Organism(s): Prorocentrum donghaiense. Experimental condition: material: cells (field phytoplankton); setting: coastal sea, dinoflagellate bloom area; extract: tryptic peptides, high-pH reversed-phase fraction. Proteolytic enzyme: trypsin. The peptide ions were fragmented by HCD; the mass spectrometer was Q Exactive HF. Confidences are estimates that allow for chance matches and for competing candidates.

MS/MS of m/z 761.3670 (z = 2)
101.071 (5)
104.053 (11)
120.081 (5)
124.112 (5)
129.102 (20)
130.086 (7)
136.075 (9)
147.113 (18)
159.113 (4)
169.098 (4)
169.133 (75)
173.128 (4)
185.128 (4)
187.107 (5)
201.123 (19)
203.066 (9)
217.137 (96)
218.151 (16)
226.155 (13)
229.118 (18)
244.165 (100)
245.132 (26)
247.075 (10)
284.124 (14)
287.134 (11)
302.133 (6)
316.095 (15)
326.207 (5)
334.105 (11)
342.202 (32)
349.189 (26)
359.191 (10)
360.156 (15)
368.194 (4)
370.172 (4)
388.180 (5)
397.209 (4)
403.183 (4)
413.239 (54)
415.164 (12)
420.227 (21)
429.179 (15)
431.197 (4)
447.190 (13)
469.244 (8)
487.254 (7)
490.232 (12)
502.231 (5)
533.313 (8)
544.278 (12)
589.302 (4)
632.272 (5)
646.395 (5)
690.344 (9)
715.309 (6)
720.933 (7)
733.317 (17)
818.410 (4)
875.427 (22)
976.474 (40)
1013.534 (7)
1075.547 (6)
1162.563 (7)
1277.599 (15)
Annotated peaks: {"147.113": "y1 +K", "244.165": "y2 +P", "359.191": "y3 +D", "490.232": "y4 +M", "589.302": "y5 +V", "690.344": "y6 +T", "818.410": "y7 +Q", "875.427": "y8 +G", "976.474": "y9 +T", "1075.547": "y10 +V", "1277.599": "y12 +DS", "245.132": "b2 +IM", "360.156": "b3 +D", "447.190": "b4 +S", "129.102": "y1-18", "130.086": "y1-17", "226.155": "y2-18", "429.179": "b4-18", "217.137": "a2", "159.113": "internal SV-28", "169.098": "internal SV-18", "173.128": "internal VT-28", "187.107": "internal SV", "201.123": "internal VT", "203.066": "internal DS", "247.075": "internal MD", "284.124": "internal DSV-18", "287.134": "internal TGQ", "302.133": "internal DSV", "316.095": "internal MDS-18", "334.105": "internal MDS", "388.180": "internal TGQT", "403.183": "internal DSVT", "101.071": "immonium Q", "104.053": "immonium M"}
Possible sequences:
* IMDSVTGQTVMDPK - secure
Mods: none
Molecular formula: C63H108N16O23S2
Precursor error: -1.3 ppm
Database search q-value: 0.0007
Order taken from the database: I1-M2